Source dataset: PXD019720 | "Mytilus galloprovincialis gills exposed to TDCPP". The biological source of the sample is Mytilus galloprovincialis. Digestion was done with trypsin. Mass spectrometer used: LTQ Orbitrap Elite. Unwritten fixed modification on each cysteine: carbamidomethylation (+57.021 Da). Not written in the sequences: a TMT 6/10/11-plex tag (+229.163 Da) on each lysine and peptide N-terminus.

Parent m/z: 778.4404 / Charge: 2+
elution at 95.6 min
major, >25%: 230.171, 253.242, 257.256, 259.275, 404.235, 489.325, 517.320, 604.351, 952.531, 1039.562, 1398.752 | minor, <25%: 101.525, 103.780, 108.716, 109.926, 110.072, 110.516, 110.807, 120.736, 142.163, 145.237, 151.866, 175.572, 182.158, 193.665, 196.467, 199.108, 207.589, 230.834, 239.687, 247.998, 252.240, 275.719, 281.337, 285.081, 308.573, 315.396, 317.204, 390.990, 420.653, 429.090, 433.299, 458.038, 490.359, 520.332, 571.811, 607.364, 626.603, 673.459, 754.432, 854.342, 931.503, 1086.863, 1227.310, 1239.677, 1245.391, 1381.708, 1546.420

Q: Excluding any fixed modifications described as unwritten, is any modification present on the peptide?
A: No, nothing to report.

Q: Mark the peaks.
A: 433.30 y2 +GK, 520.33 y3 +S, 607.36 y4 +S, 754.43 y5 +F, 952.53 y7 +PT, 1039.56 y8 +S, 1239.68 y10 +SI, 317.20 b1 +S, 404.24 b2 +S, 517.32 b3 +I, 604.35 b4 +S, 931.50 b7-H2O, 489.33 a3, 230.17 tag ion

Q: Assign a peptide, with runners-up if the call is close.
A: SSISPTFSSGK (confident)

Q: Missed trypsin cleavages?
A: There are none.

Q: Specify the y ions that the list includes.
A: y2, y3, y4, y5, y7, y8 and y10.

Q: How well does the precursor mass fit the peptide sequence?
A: The expected m/z is 778.4402, making the error +0.2 ppm.